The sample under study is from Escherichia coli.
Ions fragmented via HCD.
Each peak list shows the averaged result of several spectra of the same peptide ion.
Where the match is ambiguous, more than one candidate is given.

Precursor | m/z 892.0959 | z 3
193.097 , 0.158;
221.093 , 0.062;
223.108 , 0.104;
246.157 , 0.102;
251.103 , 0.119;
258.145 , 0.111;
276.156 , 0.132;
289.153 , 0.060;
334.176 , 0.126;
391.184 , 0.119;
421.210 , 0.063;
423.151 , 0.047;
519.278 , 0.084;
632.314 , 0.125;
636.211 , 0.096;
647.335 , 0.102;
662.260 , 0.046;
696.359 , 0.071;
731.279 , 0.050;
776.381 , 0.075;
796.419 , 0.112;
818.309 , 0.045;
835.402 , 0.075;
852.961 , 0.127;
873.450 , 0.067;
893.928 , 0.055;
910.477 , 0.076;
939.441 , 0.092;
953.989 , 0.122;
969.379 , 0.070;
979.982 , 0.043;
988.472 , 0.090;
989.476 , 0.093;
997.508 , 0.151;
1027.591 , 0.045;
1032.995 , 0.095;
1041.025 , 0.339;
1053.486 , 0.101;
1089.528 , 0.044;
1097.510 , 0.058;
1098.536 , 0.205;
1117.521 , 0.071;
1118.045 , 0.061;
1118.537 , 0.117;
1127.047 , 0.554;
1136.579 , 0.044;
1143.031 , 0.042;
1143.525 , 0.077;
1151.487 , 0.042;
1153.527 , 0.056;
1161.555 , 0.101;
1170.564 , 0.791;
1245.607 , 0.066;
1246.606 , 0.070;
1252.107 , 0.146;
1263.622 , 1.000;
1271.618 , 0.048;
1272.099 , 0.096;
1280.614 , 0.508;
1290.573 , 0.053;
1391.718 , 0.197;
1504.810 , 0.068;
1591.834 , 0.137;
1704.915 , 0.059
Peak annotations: 276.156 [y2], 334.176 [b3], 391.184 [y3], 1118.537 [y20-H2O(2+)], 258.145 [y2-H2O], 647.335 [y5], 1272.099 [y23-H2O(2+)], 1032.995 [y18-NH3(2+)], 989.476 [y17-NH3(2+)], 939.441 [y7], 519.278 [y4], 776.381 [y6], 835.402 [y22(3+)], 1246.606 [y10-H2O], 969.379 [b10], 421.210 [b4], 1151.487 [b12-H2O]
ID: IGYSGDSSSDISLKPLN(+0.98)YEQKDEK
Match confidence: 90%
Lower-ranked matches: none
Modifications: deamidation on N17; Chemical formula: C115H180N28O45; Calculated mass: 2673.2657 Da; Explained intensity: 19%; Taxon: Escherichia coli; Residues whose order the peaks leave open: I1-G2, G5-D10, I11-N17, E23-K24